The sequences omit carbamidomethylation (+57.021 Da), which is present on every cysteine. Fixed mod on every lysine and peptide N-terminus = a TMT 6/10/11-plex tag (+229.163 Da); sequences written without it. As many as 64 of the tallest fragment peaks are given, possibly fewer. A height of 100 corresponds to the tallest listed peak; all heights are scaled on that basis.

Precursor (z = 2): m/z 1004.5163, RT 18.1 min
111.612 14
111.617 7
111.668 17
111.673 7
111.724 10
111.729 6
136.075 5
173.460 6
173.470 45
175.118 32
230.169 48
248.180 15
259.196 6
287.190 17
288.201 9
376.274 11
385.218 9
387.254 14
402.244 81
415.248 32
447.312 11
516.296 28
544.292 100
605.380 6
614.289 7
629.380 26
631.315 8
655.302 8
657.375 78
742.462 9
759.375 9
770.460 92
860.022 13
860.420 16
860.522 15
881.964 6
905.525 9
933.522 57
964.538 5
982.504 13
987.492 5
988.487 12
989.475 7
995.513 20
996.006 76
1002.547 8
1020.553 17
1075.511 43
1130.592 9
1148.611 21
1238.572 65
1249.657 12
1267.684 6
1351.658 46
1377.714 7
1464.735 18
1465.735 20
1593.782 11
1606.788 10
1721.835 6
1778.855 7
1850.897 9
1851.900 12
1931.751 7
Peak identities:
y1: 175.118
y2: 288.201
y3: 402.244
y5: 631.315
y6: 759.375
y7: 860.420
y9: 1075.511
y10: 1238.572
y11: 1351.658
y12: 1464.735
y13: 1593.782
y14: 1721.835
b1: 287.190
b2: 415.248
b3: 544.292
b4: 657.375
b5: 770.460
b6: 933.522
b7: 1020.553
b8: 1148.611
b9: 1249.657
b10: 1377.714
b12: 1606.788
y3-NH3: 385.218
y5-NH3: 614.289
b7-H2O: 1002.547
b8-H2O: 1130.592
a1: 259.196
a2: 387.254
a3: 516.296
a4: 629.380
a5: 742.462
a6: 905.525
p-H2O++: 995.513
p-NH3++: 996.006
imm Y: 136.075
whole tag: 230.169
y12 isotope: 1465.735
Peptide: GQEILYSQTQNDNLR
Conf.: confident, 99%
Close rivals: nothing close
Molecular formula: C82[13C]4H139N24[15N]O30
Monoisotopic mass: 2007.0224 Da
Matched intensity: 79%
Cleavages seen: 13 of 14
Protein match: JmjC domain-containing protein (CTHT_0065950, G0SGD7)
Residues: 132-146

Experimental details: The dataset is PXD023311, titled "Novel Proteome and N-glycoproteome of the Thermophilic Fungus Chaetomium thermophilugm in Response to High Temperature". The sample was obtained from Thermochaetoides thermophila. Conditions of this sample: strain: CGMCC 3.17990; material: mycelium; medium: CCM medium; time: 3 days growth; temperature: 30, 50 and 55 °C mixed in one TMT set; fraction: 13. Proteins were cut into peptides with trypsin. Recorded with HCD fragmentation (instrument: Q Exactive Plus).